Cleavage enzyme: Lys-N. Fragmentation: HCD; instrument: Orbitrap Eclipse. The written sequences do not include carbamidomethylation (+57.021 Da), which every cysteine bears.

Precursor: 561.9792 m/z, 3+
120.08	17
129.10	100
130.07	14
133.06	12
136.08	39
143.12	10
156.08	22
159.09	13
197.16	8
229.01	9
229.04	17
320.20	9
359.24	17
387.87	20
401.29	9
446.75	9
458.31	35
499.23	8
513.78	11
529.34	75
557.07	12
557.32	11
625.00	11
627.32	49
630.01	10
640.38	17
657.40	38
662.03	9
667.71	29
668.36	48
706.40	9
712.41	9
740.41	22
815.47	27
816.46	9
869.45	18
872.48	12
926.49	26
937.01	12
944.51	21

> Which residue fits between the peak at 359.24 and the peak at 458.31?
Spacing 99.07 -> valine (V), residue mass 99.07.

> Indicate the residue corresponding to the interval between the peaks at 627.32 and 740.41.
The observed gap, 113.09, agrees with the residue mass of leucine or isoleucine (L/I), 113.08.

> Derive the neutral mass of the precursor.
A neutral mass of 1682.916 Da follows from (m/z − 1.00728) × 3.

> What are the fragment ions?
{"159.09": "imm. W", "359.24": "y3", "458.31": "y4", "499.23": "int PTNW", "529.34": "y5", "627.32": "b5", "640.38": "y6-NH3", "657.40": "y6", "740.41": "b6", "815.47": "y8", "869.45": "b7", "944.51": "y9"}

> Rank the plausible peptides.
KPTNWIEGTQAVLRA
Probability: 99%

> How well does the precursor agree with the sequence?
The calculated m/z comes out at 561.9774, for an error of +3.2 ppm.

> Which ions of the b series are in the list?
b5, b6 and b7.

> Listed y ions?
y3, y4, y5, y6, y8 and y9.